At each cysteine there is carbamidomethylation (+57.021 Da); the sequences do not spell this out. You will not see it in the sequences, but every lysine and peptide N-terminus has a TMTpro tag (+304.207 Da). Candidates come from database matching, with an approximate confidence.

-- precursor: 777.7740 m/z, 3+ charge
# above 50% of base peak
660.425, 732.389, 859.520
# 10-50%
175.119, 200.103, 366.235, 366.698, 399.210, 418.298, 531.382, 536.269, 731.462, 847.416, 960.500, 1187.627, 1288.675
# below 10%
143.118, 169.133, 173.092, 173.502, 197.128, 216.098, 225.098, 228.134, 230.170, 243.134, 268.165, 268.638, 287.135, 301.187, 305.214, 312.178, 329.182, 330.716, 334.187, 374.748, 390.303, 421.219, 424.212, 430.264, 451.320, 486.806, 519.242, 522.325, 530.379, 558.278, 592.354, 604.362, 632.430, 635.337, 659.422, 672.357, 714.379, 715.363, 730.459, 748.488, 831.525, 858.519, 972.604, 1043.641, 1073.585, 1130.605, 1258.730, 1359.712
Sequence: LLEAQIATGGIIDPVHSHR [99%]
PTMs: only the fixed ones | Molecular formula: C97[13C]7H172N28[15N]2O30 | Mass error: -1.3 ppm | Share of listed intensity explained: 85% | Bonds covered: 18 of 18 | Observed mass: 2330.300 Da
Ion assignments: 732.39 is y6; 859.52 is b5; 660.43 is b3; 731.46 is b4; 531.38 is b2; 418.30 is b1; 366.70 is y6 2+; 200.10 is internal AQ; 960.50 is y8; 536.27 is y4; 847.42 is y7; 1288.68 is y12; 175.12 is y1; 1187.63 is y11; 399.21 is y3; 972.60 is b6; 1359.71 is y13; 715.36 is y6-NH3; 268.64 is y4 2+; 831.53 is a5; 1130.61 is y10; 305.21 is cleaved tag; 390.30 is a1; 216.10 is internal TGG; 1043.64 is b7; 169.13 is internal PV-CO; 197.13 is internal PV; 519.24 is y4-NH3; 424.21 is y7 2+; 312.18 is y2; 635.34 is y5; 714.38 is y6-H2O; 632.43 is a3; 287.14 is internal ATGG; 1258.73 is b10; 1073.59 is y9; 225.10 is internal HS; 334.19 is internal PVH; 421.22 is internal PVHS; 558.28 is internal PVHSH; 243.13 is internal LE; 173.09 is internal AT; 329.18 is internal TGGI; 228.13 is internal GGI

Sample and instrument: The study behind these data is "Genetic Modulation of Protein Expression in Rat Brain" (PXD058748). The origin of the sample is Rattus norvegicus. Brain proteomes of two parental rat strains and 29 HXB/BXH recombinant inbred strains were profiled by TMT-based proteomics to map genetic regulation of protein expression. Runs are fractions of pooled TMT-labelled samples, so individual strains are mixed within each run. The protease here was trypsin. Mass spectrometer Orbitrap Fusion, fragmentation HCD.